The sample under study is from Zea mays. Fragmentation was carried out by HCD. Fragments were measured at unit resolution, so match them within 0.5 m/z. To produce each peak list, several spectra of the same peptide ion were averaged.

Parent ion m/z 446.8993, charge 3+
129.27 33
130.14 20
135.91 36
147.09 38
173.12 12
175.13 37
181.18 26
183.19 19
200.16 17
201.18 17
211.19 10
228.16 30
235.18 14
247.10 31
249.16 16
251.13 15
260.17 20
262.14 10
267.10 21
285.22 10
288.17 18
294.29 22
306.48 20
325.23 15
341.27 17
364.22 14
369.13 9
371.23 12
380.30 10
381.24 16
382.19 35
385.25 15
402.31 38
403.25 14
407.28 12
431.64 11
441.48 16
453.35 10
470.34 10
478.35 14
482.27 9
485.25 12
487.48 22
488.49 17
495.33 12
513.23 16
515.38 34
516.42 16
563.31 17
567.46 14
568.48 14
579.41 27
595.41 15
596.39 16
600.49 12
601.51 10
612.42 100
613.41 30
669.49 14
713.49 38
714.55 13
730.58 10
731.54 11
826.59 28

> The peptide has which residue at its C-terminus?
That is arginine (R).

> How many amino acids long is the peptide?
It has 11 residues.

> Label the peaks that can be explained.
175.13 → y1 +R
288.17 → y2 +L
402.31 → y3 +N
515.38 → y4 +L
612.42 → y5 +P
713.49 → y6 +T
826.59 → y7 +L
482.27 → y8 2+ +H
247.10 → b2 +MD
513.23 → b4 +EH
364.22 → b6 2+ +LT
385.25 → y3-NH3
485.25 → a4
595.41 → y5-NH3 or y10-H2O 2+
403.25 → y3 13C
516.42 → y4 13C
613.41 → y5 13C
714.55 → y6 13C

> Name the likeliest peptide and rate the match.
1. MDEHLTPLNLR (high)

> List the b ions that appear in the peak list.
b2, b4 and b6.

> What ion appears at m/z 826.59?
The ion observed at m/z 826.59 is y7. It represents the last 7 residues (LTPLNLR), charge 1+.

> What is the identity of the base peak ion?
The signal at m/z 612.42 is annotated y5: the last 5 residues (PLNLR), charge 1+.

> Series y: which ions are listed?
y1, y2, y3, y4, y5, y6, y7 and y8.